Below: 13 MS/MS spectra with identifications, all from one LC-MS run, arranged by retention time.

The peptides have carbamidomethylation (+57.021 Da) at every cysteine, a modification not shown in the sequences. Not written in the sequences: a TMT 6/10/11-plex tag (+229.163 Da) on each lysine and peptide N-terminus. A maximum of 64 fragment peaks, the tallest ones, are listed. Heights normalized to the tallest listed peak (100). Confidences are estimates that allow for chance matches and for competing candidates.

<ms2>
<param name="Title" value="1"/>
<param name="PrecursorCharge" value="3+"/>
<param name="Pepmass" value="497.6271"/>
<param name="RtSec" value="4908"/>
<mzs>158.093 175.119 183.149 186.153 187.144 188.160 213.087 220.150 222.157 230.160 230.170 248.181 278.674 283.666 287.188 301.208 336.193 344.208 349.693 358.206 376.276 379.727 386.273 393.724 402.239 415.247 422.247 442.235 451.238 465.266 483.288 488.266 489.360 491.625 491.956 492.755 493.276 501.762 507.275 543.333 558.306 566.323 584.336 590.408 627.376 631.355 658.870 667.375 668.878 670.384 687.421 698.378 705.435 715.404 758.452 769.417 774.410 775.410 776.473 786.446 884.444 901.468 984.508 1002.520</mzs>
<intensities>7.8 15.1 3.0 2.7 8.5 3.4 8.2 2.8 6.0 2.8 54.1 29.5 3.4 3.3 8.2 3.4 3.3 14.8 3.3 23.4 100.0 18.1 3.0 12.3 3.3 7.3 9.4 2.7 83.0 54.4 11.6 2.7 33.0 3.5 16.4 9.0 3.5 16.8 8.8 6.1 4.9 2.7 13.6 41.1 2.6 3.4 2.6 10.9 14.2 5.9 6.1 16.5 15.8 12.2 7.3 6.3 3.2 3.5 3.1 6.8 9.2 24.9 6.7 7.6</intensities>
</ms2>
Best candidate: RGGTNADTIK (95%)
Formula: C57[13C]8H113N17[15N]2O20
Monoisotopic mass: 1489.8618 Da
Precursor mass error: -1.6 ppm
Source protein: E3 ubiquitin-protein ligase RNF213 (RNF213, Q63HN8)
Protein's organism: Homo sapiens
Order not shown by the fragments: G2-N5
Assignments: 230.170 = tag ion, 349.693 = b5-NH3^2, 358.206 = b5^2, 376.276 = y1, 386.273 = b1, 393.724 = b6^2, 442.235 = b7-H2O^2, 451.238 = b7^2, 483.288 = b3-NH3, 489.360 = y2, 491.625 = prec-H2O^3, 491.956 = prec-NH3^3, 492.755 = b8-H2O^2, 501.762 = b8^2, 558.306 = b9^2, 584.336 = b4-NH3, 590.408 = y3, 687.421 = y4-H2O, 698.378 = b5-NH3, 705.435 = y4, 715.404 = b5, 758.452 = a6, 769.417 = b6-NH3, 776.473 = y5, 786.446 = b6, 884.444 = b7-NH3, 901.468 = b7, 984.508 = b8-H2O, 1002.520 = b8

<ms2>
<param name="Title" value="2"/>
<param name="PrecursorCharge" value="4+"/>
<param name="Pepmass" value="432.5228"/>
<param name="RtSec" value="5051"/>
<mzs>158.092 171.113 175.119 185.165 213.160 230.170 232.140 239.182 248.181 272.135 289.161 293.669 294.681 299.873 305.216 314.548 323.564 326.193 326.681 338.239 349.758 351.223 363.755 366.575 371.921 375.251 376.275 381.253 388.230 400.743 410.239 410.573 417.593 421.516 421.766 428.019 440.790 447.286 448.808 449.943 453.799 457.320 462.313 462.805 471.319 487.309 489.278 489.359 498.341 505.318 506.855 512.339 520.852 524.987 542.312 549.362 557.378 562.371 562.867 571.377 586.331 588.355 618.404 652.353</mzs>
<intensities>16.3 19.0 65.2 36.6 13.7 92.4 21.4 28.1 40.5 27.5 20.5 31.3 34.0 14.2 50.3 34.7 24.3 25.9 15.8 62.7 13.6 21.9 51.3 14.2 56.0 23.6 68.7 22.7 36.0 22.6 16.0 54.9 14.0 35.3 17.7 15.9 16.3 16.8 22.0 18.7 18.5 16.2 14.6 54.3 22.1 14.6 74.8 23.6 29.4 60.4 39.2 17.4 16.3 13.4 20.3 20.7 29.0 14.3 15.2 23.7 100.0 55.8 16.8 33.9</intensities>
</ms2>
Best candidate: RKPTVTPTVNR (99%)
Formula: C70[13C]8H137N21[15N]2O20
Monoisotopic mass: 1726.0619 Da
Precursor mass error: +0.1 ppm
Source protein: Ubiquitin carboxyl-terminal hydrolase 8 (USP8, P40818)
Protein's organism: Homo sapiens
Order not shown by the fragments: R1-T4
Assignments: 158.092 = y1-NH3, 175.119 = y1, 230.170 = tag ion, 272.135 = y2-NH3, 289.161 = y2, 293.669 = y5^2, 314.548 = b4^3, 363.755 = b2-NH3^2, 381.253 = b6^3, 388.230 = y3, 428.019 = prec-H2O^4, 447.286 = b8^3, 462.313 = b4-H2O^2, 462.805 = b4-NH3^2, 471.319 = b4^2, 489.278 = y4, 512.339 = b5-NH3^2, 520.852 = b5^2, 562.371 = b6-H2O^2, 562.867 = b6-NH3^2, 571.377 = b6^2, 586.331 = y5

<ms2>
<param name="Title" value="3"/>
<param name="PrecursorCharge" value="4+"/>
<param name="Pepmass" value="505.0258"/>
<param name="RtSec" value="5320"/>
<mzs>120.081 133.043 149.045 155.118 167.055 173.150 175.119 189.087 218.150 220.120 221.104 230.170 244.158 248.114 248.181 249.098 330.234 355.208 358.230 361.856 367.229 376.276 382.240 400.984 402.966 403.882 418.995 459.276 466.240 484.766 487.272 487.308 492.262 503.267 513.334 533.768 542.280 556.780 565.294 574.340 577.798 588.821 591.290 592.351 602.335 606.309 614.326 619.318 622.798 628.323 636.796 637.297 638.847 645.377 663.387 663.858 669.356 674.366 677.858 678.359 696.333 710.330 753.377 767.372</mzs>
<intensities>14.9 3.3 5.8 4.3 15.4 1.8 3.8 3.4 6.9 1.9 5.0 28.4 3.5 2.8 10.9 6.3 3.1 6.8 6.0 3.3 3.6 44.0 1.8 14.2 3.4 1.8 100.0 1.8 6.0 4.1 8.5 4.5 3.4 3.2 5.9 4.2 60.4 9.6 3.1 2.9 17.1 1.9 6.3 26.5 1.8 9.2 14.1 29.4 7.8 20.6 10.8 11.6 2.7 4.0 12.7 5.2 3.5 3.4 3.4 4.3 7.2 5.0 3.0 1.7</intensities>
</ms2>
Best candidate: HYRGPAGDATVASEK (99%)
Formula: C82[13C]8H143N23[15N]2O27
Monoisotopic mass: 2016.0794 Da
Precursor mass error: -2.6 ppm
Source protein: Neutral amino acid transporter B(0) (SLC1A5, Q15758)
Protein's organism: Homo sapiens
Order not shown by the fragments: Y2-G7, S13-E14
Assignments: 230.170 = tag ion, 244.158 = y2-H2O^2, 361.856 = b8^3, 367.229 = b1, 376.276 = y1, 484.766 = b7^2, 487.308 = y2-H2O, 533.768 = b8-NH3^2, 542.280 = b8^2, 574.340 = y3-H2O, 577.798 = b9^2, 592.351 = y3, 619.318 = b10-H2O^2, 628.323 = b10^2, 645.377 = y4-H2O, 663.387 = y4, 677.858 = b11^2, 678.359 = b11^2+i

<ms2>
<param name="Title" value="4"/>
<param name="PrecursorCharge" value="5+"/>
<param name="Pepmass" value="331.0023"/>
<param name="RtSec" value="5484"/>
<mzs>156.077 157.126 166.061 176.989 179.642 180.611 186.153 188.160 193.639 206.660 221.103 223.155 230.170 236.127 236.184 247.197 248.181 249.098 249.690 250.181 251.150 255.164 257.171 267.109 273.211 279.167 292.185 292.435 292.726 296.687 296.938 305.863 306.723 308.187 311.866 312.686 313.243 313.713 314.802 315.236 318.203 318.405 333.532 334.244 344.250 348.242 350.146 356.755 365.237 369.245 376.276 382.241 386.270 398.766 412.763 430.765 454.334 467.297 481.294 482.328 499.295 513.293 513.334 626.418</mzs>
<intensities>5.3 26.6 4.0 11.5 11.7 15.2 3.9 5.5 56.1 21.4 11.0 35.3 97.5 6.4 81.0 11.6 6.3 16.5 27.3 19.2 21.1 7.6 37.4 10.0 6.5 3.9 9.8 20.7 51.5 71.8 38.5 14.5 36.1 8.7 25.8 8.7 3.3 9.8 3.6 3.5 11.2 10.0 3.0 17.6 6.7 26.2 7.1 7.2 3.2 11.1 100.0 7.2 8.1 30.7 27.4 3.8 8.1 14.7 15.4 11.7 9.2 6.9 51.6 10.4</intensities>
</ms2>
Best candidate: RILM(ox)EHIHK (99%)
Formula: C68[13C]8H129N19[15N]2O17S
Monoisotopic mass: 1649.9805 Da
Precursor mass error: -3.3 ppm
Source protein: Large ribosomal subunit protein eL19 (RPL19, P84098)
Protein's organism: Homo sapiens
Order not shown by the fragments: M4-E5
Assignments: 193.639 = b1^2, 230.170 = tag ion, 250.181 = b2^2, 255.164 = y4^3, 257.171 = y2^2, 306.723 = b3^2, 313.713 = y3^2, 318.203 = prec-CH4SO^5, 318.405 = prec-CH4SO^5+i, 376.276 = y1, 382.241 = y4^2, 386.270 = b1, 482.328 = b2-NH3, 513.293 = b6^2, 513.334 = y2, 626.418 = y3

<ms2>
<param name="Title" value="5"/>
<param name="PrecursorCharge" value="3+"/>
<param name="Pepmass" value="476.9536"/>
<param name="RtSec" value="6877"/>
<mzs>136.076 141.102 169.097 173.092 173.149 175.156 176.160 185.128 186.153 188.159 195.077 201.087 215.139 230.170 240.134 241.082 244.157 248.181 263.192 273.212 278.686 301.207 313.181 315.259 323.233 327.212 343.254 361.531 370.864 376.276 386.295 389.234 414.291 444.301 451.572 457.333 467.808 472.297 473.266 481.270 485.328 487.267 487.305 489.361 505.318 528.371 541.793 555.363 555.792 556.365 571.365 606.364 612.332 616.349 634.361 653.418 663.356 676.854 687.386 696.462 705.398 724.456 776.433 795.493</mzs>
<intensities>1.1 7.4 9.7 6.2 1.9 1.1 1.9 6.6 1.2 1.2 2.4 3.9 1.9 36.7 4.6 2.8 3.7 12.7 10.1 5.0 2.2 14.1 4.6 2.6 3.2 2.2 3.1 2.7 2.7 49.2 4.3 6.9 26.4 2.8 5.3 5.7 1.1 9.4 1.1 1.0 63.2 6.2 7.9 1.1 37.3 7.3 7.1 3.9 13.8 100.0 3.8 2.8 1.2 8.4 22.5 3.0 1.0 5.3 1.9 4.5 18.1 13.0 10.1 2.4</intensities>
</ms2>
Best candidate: ALAAPAAEEK (99%)
Formula: C58[13C]8H111N13[15N]2O19
Monoisotopic mass: 1427.8390 Da
Precursor mass error: -0.0 ppm
Source protein: Large neutral amino acids transporter small subunit 1 (SLC7A5, Q01650)
Protein's organism: Homo sapiens
Order not shown by the fragments: none
Assignments: 141.102 = internal-AP-CO, 169.097 = internal-AP, 173.092 = internal-AE-CO, 185.128 = internal-LA, 201.087 = internal-AE, 230.170 = tag ion, 240.134 = internal-AAP, 244.157 = y2-H2O^2, 273.212 = a1, 301.207 = b1, 376.276 = y1, 386.295 = a2, 414.291 = b2, 457.333 = a3, 485.328 = b3, 487.305 = y2-H2O, 505.318 = y2, 528.371 = a4, 556.365 = b4, 616.349 = y3-H2O, 634.361 = y3, 653.418 = b5, 687.386 = y4-H2O, 696.462 = a6, 705.398 = y4, 724.456 = b6, 776.433 = y5, 795.493 = b7

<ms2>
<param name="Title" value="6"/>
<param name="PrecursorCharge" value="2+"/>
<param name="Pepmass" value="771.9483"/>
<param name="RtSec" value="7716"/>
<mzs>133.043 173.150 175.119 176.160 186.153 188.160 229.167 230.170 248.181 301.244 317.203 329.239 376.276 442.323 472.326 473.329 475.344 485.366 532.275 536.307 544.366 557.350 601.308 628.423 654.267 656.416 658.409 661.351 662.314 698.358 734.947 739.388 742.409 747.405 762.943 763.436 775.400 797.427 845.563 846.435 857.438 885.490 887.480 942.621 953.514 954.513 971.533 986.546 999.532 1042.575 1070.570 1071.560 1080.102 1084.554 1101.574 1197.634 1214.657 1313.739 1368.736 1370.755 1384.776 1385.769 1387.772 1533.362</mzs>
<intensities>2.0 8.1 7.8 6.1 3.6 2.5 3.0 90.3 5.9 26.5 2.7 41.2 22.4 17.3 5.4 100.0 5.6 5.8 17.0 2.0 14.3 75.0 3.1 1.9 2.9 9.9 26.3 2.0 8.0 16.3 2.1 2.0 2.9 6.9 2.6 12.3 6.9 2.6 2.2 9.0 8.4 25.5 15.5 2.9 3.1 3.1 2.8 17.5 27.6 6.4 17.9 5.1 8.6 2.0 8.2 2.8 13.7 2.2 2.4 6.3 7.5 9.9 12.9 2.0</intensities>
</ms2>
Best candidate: VLDVNDNAPK (99%)
Formula: C62[13C]8H117N15[15N]2O21
Monoisotopic mass: 1541.8819 Da
Precursor mass error: +0.1 ppm
Source protein: Cadherin-11 (CDH11, P55287)
Protein's organism: Homo sapiens
Order not shown by the fragments: N5-D6
Assignments: 230.170 = tag ion, 301.244 = a1, 329.239 = b1, 376.276 = y1, 442.323 = b2, 473.329 = y2, 544.366 = y3, 557.350 = b3, 628.423 = a4, 656.416 = b4, 658.409 = y4, 762.943 = prec-H2O^2, 763.436 = prec-NH3^2, 885.490 = b6, 887.480 = y6, 971.533 = a7, 986.546 = y7, 999.532 = b7, 1042.575 = a8, 1070.570 = b8, 1084.554 = y8-NH3, 1101.574 = y8, 1197.634 = y9-NH3, 1214.657 = y9

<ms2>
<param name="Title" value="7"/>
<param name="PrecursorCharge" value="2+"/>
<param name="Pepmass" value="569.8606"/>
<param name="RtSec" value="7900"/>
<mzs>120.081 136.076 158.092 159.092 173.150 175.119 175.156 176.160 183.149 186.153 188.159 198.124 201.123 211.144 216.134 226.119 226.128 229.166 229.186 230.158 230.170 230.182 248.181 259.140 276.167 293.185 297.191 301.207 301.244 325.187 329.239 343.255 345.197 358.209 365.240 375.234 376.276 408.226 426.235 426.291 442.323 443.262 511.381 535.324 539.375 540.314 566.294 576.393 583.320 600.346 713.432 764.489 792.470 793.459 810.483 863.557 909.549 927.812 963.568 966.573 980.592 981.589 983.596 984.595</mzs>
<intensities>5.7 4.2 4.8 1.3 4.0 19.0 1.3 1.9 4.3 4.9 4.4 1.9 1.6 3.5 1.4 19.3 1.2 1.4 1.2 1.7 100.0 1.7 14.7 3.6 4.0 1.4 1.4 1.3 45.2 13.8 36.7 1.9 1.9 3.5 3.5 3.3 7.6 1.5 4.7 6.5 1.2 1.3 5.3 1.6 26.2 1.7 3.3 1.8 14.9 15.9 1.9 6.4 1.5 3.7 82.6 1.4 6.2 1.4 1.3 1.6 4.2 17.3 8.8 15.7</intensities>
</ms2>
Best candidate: VPIPQVTR (99%)
Formula: C49[13C]4H92N13[15N]O13
Monoisotopic mass: 1137.7073 Da
Precursor mass error: -0.6 ppm
Source protein: Ribosome-recycling factor, mitochondrial (MRRF, Q96E11)
Protein's organism: Homo sapiens
Order not shown by the fragments: P4-Q5
Assignments: 158.092 = y1-NH3, 175.119 = y1, 183.149 = internal-PI-CO, 198.124 = internal-PQ-CO, 201.123 = internal-VT, 211.144 = internal-PI, 226.119 = internal-PQ, 230.170 = tag ion, 259.140 = y2-NH3, 276.167 = y2, 301.244 = a1, 325.187 = internal-PQV, 329.239 = b1, 358.209 = y3-NH3, 375.234 = y3, 426.235 = internal-PQVT, 426.291 = b2, 511.381 = a3, 535.324 = internal-PIPQV, 539.375 = b3, 583.320 = y5-NH3, 600.346 = y5, 713.432 = y6, 764.489 = b5, 792.470 = y7-H2O, 793.459 = y7-NH3, 810.483 = y7, 863.557 = b6

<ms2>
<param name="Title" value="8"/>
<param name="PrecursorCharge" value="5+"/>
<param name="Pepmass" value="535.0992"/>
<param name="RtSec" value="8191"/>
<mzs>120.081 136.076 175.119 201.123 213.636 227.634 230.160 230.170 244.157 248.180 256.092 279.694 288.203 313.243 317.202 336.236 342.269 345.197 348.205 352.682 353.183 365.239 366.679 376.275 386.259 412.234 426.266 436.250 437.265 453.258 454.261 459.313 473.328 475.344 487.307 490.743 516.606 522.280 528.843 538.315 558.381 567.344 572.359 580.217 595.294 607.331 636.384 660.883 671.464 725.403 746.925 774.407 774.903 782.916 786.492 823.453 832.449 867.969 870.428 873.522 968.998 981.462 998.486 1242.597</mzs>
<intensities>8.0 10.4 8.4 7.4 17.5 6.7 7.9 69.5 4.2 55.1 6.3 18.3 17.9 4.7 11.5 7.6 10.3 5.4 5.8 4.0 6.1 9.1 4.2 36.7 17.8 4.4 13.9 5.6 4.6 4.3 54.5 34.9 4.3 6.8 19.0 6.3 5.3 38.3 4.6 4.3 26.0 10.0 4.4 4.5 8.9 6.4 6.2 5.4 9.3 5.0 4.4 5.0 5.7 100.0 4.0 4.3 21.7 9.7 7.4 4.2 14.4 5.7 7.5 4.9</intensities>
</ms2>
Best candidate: SHIQQLRVEEDVASDLVM(ox)K (90%)
Formula: C109[13C]8H197N29[15N]2O37S
Monoisotopic mass: 2670.4416 Da
Precursor mass error: +6.7 ppm
Source protein: UDP-glucose:glycoprotein glucosyltransferase 1 (UGGT1, Q9NYU2)
Protein's organism: Homo sapiens
Order not shown by the fragments: L6-E9, S14-D15, L16-M18
Assignments: 227.634 = b2^2, 230.170 = tag ion, 317.202 = b1, 348.205 = b4^2, 376.275 = y1, 412.234 = b5^2, 426.266 = a2, 436.250 = b2-H2O, 454.261 = b2, 459.313 = y2-CH4SO, 522.280 = b11^3, 538.315 = b7-NH3^2, 558.381 = y3-CH4SO, 567.344 = b3, 660.883 = b9^2, 671.464 = y4-CH4SO, 725.403 = b10^2, 774.407 = b11-NH3^2, 774.903 = b11-NH3^2+i, 782.916 = b11^2, 786.492 = y5-CH4SO, 832.449 = b12^2, 867.969 = b13^2, 873.522 = y6-CH4SO, 968.998 = b15^2

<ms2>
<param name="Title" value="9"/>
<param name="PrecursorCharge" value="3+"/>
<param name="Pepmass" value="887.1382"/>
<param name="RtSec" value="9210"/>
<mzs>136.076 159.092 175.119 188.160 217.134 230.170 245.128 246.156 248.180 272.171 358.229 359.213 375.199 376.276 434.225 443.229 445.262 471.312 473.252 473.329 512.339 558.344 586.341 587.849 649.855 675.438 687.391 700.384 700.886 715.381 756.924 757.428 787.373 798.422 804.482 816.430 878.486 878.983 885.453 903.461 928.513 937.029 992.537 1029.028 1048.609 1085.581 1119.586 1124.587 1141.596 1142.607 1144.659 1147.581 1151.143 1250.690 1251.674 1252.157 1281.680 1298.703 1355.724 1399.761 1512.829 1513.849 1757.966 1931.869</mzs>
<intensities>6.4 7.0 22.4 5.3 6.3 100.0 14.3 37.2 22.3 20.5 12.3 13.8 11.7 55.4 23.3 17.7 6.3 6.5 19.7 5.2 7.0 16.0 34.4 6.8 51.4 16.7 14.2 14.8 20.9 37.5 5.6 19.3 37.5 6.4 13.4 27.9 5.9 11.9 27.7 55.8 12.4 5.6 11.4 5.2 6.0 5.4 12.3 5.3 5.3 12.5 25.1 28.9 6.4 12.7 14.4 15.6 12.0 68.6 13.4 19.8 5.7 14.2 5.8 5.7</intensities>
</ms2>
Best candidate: ENLETSPFITPGKPWEEAR (99%)
Formula: C115[13C]8H189N27[15N]2O36
Monoisotopic mass: 2658.4059 Da
Precursor mass error: -4.9 ppm
Source protein: Rho GTPase-activating protein 35 (ARHGAP35, Q9NRY4)
Protein's organism: Homo sapiens
Order not shown by the fragments: P7-F8, P11-K13, P14-E16
Assignments: 159.092 = immonium W, 175.119 = y1, 217.134 = internal-PF-CO, 230.170 = tag ion, 245.128 = internal-PF, 246.156 = y2, 359.213 = b1, 375.199 = y3, 445.262 = a2, 473.252 = b2, 512.339 = internal-PGK, 558.344 = a3, 586.341 = b3, 649.855 = y9^2, 687.391 = a4, 700.384 = y10^2, 700.886 = y10^2+i, 715.381 = b4, 756.924 = y11^2, 787.373 = y6, 798.422 = b5-H2O, 816.430 = b5, 878.983 = y13^2, 885.453 = b6-H2O, 903.461 = b6, 928.513 = b13-NH3^2, 937.029 = b13^2, 1029.028 = y16-NH3^2, 1085.581 = y17-NH3^2, 1119.586 = a8, 1142.607 = y18-NH3^2, 1147.581 = b8, 1281.680 = y9-NH3, 1298.703 = y9, 1399.761 = y10, 1512.829 = y11

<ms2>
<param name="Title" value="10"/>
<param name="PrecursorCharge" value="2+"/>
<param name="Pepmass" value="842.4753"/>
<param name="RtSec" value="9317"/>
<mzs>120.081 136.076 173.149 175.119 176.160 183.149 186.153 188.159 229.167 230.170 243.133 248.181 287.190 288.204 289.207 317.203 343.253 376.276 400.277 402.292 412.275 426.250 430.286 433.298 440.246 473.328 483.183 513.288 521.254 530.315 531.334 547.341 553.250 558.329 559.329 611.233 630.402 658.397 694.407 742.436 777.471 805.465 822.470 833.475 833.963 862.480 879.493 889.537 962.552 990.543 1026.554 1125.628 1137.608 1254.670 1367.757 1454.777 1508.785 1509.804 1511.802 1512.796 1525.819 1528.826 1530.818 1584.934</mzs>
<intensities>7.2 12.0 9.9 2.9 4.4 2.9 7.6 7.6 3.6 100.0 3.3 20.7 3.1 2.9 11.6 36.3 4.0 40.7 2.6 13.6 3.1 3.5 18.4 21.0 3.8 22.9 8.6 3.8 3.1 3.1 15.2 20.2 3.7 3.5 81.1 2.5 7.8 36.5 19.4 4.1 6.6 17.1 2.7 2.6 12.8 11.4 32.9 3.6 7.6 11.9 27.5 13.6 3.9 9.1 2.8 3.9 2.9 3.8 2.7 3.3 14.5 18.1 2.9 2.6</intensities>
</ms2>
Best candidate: SIEVFGQFNGK (99%)
Formula: C72[13C]8H124N16[15N]2O21
Monoisotopic mass: 1682.9398 Da
Precursor mass error: -2.2 ppm
Source protein: Complement component C9 (C9, P02748)
Protein's organism: Homo sapiens
Order not shown by the fragments: none
Assignments: 120.081 = immonium F, 230.170 = tag ion, 243.133 = internal-IE, 289.207 = a1, 317.203 = b1, 376.276 = y1, 402.292 = a2, 412.275 = b2-H2O, 430.286 = b2, 433.298 = y2, 440.246 = y6^2, 530.315 = y3-NH3, 531.334 = a3, 547.341 = y3, 559.329 = b3, 630.402 = a4, 658.397 = b4, 694.407 = y4, 777.471 = a5, 805.465 = b5, 822.470 = y5, 833.475 = prec-H2O^2, 833.963 = prec-NH3^2, 862.480 = b6, 879.493 = y6, 962.552 = a7, 990.543 = b7, 1026.554 = y7, 1125.628 = y8, 1137.608 = b8, 1254.670 = y9, 1367.757 = y10

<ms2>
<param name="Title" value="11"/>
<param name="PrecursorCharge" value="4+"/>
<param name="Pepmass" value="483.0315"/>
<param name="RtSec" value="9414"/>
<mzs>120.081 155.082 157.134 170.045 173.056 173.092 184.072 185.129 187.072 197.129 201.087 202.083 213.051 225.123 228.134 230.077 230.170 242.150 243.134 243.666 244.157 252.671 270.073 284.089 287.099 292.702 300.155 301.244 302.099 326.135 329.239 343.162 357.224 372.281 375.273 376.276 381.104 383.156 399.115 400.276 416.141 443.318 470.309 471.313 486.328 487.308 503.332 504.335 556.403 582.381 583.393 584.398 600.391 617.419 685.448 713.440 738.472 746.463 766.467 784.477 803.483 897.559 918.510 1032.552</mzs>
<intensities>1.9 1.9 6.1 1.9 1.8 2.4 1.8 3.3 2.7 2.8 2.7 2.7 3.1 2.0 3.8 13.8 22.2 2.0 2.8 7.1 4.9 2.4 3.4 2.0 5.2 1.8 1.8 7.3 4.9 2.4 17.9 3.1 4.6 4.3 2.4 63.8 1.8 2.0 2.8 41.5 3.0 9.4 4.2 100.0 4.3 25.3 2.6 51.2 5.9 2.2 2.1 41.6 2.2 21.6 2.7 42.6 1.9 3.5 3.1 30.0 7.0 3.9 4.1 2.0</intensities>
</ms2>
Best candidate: VAAIEALNDGELQK (99%)
Formula: C79[13C]8H147N19[15N]2O27
Monoisotopic mass: 1928.0984 Da
Precursor mass error: -0.8 ppm
Order not shown by the fragments: none
Assignments: 157.134 = internal-AI-CO, 173.056 = internal-DG, 173.092 = internal-EA-CO, 185.129 = internal-AI, 187.072 = internal-GE, 201.087 = internal-EA, 202.083 = internal-ND-CO, 225.123 = internal-IE-H2O, 228.134 = internal-LN, 230.077 = internal-ND, 230.170 = tag ion, 242.150 = internal-LQ, 243.134 = internal-IE, 244.157 = y2-NH3^2, 252.671 = y2^2, 284.089 = internal-DGE-H2O, 287.099 = internal-NDG, 300.155 = internal-GEL, 301.244 = a1, 302.099 = internal-DGE, 329.239 = b1, 343.162 = internal-LND, 372.281 = a2, 376.276 = y1, 400.276 = b2, 416.141 = internal-NDGE, 443.318 = a3, 471.313 = b3, 487.308 = y2-NH3, 504.335 = y2, 556.403 = a4, 584.398 = b4, 600.391 = y3-NH3, 617.419 = y3, 685.448 = a5, 713.440 = b5, 746.463 = y4, 766.467 = b6-H2O, 784.477 = b6, 803.483 = y5, 897.559 = b7, 918.510 = y6, 1032.552 = y7

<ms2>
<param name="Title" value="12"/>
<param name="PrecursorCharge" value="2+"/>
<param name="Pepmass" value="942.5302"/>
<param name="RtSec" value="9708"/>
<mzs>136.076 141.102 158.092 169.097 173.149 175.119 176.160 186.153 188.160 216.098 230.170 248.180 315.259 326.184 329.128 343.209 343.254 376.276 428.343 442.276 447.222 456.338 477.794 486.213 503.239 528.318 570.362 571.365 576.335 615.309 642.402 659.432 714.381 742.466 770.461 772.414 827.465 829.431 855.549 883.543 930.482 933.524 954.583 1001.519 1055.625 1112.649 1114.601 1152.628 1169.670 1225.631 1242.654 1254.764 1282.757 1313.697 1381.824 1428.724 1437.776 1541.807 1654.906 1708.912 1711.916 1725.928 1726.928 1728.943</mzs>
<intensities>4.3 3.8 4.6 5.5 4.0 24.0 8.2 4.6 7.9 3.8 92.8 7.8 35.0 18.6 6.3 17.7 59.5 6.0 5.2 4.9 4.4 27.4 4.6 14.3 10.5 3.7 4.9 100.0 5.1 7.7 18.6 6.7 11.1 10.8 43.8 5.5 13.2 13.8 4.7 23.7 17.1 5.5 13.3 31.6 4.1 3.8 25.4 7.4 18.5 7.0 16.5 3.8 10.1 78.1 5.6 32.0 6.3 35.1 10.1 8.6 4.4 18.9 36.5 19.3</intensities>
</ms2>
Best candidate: LLDAQLATGGLVCPAR (99%)
Formula: C79[13C]4H143N22[15N]O24S
Monoisotopic mass: 1883.0502 Da
Precursor mass error: -2.3 ppm
Source protein: Epiplakin (EPPK1, P58107)
Protein's organism: Homo sapiens
Order not shown by the fragments: P14-A15
Assignments: 141.102 = internal-PA-CO, 158.092 = y1-NH3, 169.097 = internal-PA, 175.119 = y1, 216.098 = internal-TGG, 230.170 = tag ion, 315.259 = a1, 326.184 = y3-NH3, 329.128 = internal-CPA, 343.209 = y3, 343.254 = b1, 428.343 = a2, 456.338 = b2, 486.213 = y4-NH3, 503.239 = y4, 571.365 = b3, 642.402 = b4, 742.466 = a5, 770.461 = b5, 772.414 = y7, 829.431 = y8, 855.549 = a6, 883.543 = b6, 930.482 = y9, 933.524 = prec-H2O^2, 954.583 = b7, 1001.519 = y10, 1055.625 = b8, 1112.649 = b9, 1114.601 = y11, 1169.670 = b10, 1225.631 = y12-NH3, 1242.654 = y12, 1254.764 = a11, 1282.757 = b11, 1313.697 = y13, 1381.824 = b12, 1428.724 = y14, 1541.807 = y15

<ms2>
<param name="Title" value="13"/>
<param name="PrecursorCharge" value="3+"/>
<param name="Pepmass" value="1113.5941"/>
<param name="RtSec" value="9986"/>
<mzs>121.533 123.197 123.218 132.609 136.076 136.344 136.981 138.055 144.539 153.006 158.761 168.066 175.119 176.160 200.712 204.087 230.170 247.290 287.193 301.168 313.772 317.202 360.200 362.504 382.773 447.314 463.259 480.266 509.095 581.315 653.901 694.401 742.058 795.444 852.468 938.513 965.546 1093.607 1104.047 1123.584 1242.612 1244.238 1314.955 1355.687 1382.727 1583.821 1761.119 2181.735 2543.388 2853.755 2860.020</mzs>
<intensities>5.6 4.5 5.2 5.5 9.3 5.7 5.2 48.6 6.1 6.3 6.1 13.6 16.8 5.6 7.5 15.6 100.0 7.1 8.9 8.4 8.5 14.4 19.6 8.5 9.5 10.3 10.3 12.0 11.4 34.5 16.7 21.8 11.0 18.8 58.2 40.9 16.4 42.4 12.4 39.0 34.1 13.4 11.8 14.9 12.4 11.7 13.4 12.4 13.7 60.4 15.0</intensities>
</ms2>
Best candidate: SYTITGLQPGTDYKIYLYTLNDNAR (99%)
Formula: C146[13C]8H238N34[15N]2O46
Monoisotopic mass: 3337.7600 Da
Precursor mass error: +0.1 ppm
Source protein: Fibronectin (FN1, P02751)
Protein's organism: Homo sapiens
Order not shown by the fragments: P9-D12, Y13-K14, Y16-D22, N23-A24
Assignments: 136.076 = immonium Y, 175.119 = y1, 230.170 = tag ion, 317.202 = b1, 360.200 = y3, 480.266 = b2, 581.315 = b3, 694.401 = b4, 795.444 = b5, 852.468 = b6, 938.513 = y13^2, 965.546 = b7, 1093.607 = b8, 1123.584 = y17^2, 1242.612 = y10, 1355.687 = y11

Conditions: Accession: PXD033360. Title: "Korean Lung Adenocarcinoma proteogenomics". This sample is of Homo sapiens origin. Experimental condition: material: lung tissue; clinical group: never-smoker lung adenocarcinoma without EGFR or ALK alteration; extract: tryptic peptides, high-pH reversed-phase fraction, global proteome; fraction: 15. The proteins underwent trypsin digestion. Fragment spectra were generated by HCD and measured on Q Exactive.